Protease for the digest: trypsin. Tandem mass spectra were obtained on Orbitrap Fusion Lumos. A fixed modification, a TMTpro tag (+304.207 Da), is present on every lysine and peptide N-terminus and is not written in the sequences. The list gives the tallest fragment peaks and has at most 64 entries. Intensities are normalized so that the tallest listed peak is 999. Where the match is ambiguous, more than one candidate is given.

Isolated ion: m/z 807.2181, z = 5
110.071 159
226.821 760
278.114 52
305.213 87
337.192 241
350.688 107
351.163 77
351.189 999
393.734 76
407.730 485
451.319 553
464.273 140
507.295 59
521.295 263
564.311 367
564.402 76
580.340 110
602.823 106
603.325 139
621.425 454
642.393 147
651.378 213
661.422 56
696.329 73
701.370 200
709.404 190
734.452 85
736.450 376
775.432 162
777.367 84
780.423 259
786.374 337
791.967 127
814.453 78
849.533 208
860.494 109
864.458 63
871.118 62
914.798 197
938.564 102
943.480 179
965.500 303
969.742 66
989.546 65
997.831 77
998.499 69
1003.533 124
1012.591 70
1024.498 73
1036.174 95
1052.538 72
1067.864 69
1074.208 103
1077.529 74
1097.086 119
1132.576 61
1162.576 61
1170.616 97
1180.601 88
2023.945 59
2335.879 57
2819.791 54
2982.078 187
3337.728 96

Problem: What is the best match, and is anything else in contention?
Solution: MGAHIINYSGGGTEFSQEEHDAIAEAEKK
Estimated probability: 0.99

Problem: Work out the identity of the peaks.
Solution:
451.32,y1
642.39,y6(2+)
734.45,y8(2+)
791.97,y9(2+)
860.49,y10(2+)
989.55,y12(2+)
1097.09,y14(2+)
1170.62,y15(2+)
943.48,y21(3+)
997.83,y22(3+)
1180.60,y27(3+)
564.31,b3
701.37,b4
351.19,b4(2+)
814.45,b5
407.73,b5(2+)
464.27,b6(2+)
521.30,b7(2+)
602.82,b8(2+)
278.11,int(NY)
110.07,imm(H)
305.21,intact tag
603.33,b8(2+)+i